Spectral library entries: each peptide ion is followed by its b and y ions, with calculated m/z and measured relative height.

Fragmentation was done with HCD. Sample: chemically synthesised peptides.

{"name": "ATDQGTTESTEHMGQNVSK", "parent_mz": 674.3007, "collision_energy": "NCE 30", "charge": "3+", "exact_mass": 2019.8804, "mz": [147.113,173.092,234.145,288.119,447.256,565.767,609.283,632.336,673.804,675.294,724.328,763.377,774.852,803.362,867.392,900.436,924.905,1217.558], "h": [0.08,0.41,0.27,0.14,0.04,0.06,0.23,0.22,0.13,0.06,0.38,0.19,0.27,1.00,0.24,0.21,0.44,0.06], "ann": ["y1","b2","y2","b3","y4","y10^2+","y11^2+","y6","y12^2+","b7","y13^2+","y7","y14^2+","y15^2+","y16^2+","y8","y17^2+","y11"]}

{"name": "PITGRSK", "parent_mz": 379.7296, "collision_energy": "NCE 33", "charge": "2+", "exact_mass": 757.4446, "mz": [147.113,211.144,234.145,447.267,548.315,661.399], "h": [0.09,0.08,0.03,0.09,1.00,0.47], "ann": ["y1","b2","y2","y4","y5","y6"]}

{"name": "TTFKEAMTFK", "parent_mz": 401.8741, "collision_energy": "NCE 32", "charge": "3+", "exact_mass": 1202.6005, "mz": [147.113,203.103,239.637,294.181,395.229,427.726,478.266,501.260,526.269,551.784,597.307,607.309,678.346,726.349,854.444], "h": [1.00,0.22,0.02,0.66,0.60,0.30,0.04,0.15,0.26,0.09,0.38,0.07,0.06,0.83,0.37], "ann": ["y1","b2","b4^2+","y2","y3","y7^2+","b4","y8^2+","y4","y9^2+","y5","b5","b6","y6","y7"]}

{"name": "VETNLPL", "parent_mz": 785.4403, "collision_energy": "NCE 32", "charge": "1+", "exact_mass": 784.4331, "mz": [229.118,229.155,330.166,342.239,444.209,557.293,654.346], "h": [0.45,1.00,0.17,0.12,0.34,0.60,0.04], "ann": ["b2","y2","b3","y3","b4","b5","b6"]}

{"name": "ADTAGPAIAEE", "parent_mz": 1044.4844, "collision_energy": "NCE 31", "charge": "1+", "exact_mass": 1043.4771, "mz": [288.119,359.156,416.178,461.224,513.230,584.267,629.314,686.336,697.352,768.389], "h": [0.11,0.09,0.21,0.11,0.30,1.00,0.68,0.34,0.44,0.21], "ann": ["b3","b4","b5","y4","b6","b7","y6","y7","b8","b9"]}

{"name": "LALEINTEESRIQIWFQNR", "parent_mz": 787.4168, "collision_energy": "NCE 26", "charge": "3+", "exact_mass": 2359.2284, "mz": [185.128,298.213,427.255,628.828,674.368,738.889,750.368,803.410,853.934,863.452,910.956,967.498,1032.019,1088.561,1124.079], "h": [0.27,0.12,0.26,0.04,0.11,0.17,0.08,0.24,0.26,0.08,1.00,0.89,0.67,0.40,0.11], "ann": ["b2","b3","b4","b11^2+","y10^2+","y11^2+","y5","y12^2+","y13^2+","y6","y14^2+","y15^2+","y16^2+","y17^2+","y18^2+"]}

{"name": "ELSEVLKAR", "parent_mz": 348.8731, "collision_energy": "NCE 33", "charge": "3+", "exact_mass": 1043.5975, "mz": [175.119,187.629,243.134,244.171,246.156,293.705,330.166,358.227,374.251,401.743,487.335,586.404,715.446,802.478], "h": [0.32,0.03,0.01,0.11,0.48,0.19,0.01,0.07,0.69,0.32,1.00,0.65,0.08,0.08], "ann": ["y1","y3^2+","b2","y4^2+","y2","y5^2+","b3","y6^2+","y3","y7^2+","y4","y5","y6","y7"]}

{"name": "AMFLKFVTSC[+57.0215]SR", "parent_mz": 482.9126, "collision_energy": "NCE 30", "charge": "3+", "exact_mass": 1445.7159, "mz": [175.119,203.085,255.110,262.151,350.153,422.182,492.750,509.214,549.292,591.332,610.261,622.826,688.347,709.330,738.401,837.469,856.398,984.493], "h": [0.26,0.30,0.04,0.08,0.08,0.19,0.54,0.50,0.20,0.03,0.74,0.43,0.09,0.53,0.19,0.03,1.00,0.23], "ann": ["y1","b2","y4^2+","y2","b3","y3","y8^2+","y4","y9^2+","b5","y5","y10^2+","y11^2+","y6","b6","b7","y7","y8"]}

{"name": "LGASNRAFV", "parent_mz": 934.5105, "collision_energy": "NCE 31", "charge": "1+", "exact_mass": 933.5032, "mz": [171.113,242.150,329.182,443.225,492.293,599.326,606.336,670.363,693.368,764.405,817.432,821.426], "h": [0.07,0.11,0.05,0.08,0.12,1.00,0.09,0.26,0.07,0.08,0.34,0.04], "ann": ["b2","b3","b4","b5","y4","b6","y5","b7","y6","y7","b8","y8"]}

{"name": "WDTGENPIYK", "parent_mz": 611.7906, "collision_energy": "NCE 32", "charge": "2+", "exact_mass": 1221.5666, "mz": [147.113,302.114,310.176,403.161,423.260,461.237,520.313,589.225,634.356,703.268,763.398,800.321,820.420,913.405,921.468,1036.495], "h": [0.33,0.44,0.64,0.09,0.04,0.02,0.73,0.01,0.38,0.04,0.13,0.01,0.58,0.01,1.00,0.61], "ann": ["y1","b2","y2","b3","y3","y8^2+","y4","b5","y5","b6","y6","b7","y7","b8","y8","y9"]}

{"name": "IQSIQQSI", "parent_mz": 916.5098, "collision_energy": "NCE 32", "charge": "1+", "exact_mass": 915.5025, "mz": [132.102,219.134,242.150,329.182,347.193,442.266,475.251,570.325,698.383,785.415], "h": [0.04,0.20,0.63,1.00,0.10,0.14,0.14,0.13,0.07,0.05], "ann": ["y1","y2","b2","b3","y3","b4","y4","b5","b6","b7"]}

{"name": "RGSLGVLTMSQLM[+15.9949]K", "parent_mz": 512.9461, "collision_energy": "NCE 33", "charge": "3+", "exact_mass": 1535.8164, "mz": [147.113,285.672,294.148,301.162,342.214,377.185,392.737,407.232,414.246,427.709,471.267,535.291,570.336,622.323,683.420,753.363,784.468,854.411,915.508,967.495,1130.599], "h": [0.13,0.01,0.13,0.01,0.01,0.02,0.11,0.10,0.03,0.01,0.48,0.04,1.00,0.37,0.31,0.23,0.14,0.26,0.02,0.03,0.02], "ann": ["y1","b6^2+","y2","b3","b7^2+","y6^2+","b8^2+","y3","b4","y7^2+","b5","y4","b6","y5","b7","y6","b8","y7","b9","y8","b11"]}

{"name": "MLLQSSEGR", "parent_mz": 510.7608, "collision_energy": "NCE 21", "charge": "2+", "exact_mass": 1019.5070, "mz": [232.140,245.132,332.156,358.216,361.183,388.698,445.241,448.215,486.274,535.247,573.307,663.306,776.390,889.474], "h": [0.06,0.79,0.03,0.24,0.04,0.45,0.10,0.14,0.12,0.65,0.05,0.70,1.00,0.13], "ann": ["y2","b2","y6^2+","b3","y3","y7^2+","y8^2+","y4","b4","y5","b5","y6","y7","y8"]}